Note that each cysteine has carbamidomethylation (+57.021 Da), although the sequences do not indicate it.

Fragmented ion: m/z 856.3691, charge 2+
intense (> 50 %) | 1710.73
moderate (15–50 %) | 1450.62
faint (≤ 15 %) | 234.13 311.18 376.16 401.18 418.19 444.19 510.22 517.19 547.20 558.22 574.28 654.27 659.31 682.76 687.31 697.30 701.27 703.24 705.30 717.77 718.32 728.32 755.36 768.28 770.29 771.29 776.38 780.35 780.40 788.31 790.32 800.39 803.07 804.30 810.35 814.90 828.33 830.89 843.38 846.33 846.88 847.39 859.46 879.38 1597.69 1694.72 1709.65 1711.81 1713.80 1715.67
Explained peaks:
- 879.38: y7
- 1597.69: y13
- 1450.62: b12
- 234.13: a2
ID: NFPNVCTTHTYDDK (low)

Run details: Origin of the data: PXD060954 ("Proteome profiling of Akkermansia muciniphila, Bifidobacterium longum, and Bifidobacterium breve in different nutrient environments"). The sample originates from Akkermansia muciniphila ATCC BAA-835. The sample: strain: ATCC BAA-835; treatment: monoculture; medium: BHI base medium; material: cell pellet; time: 24 h. The protein sample was treated with trypsin for digestion. Analysis was carried out on timsTOF Pro.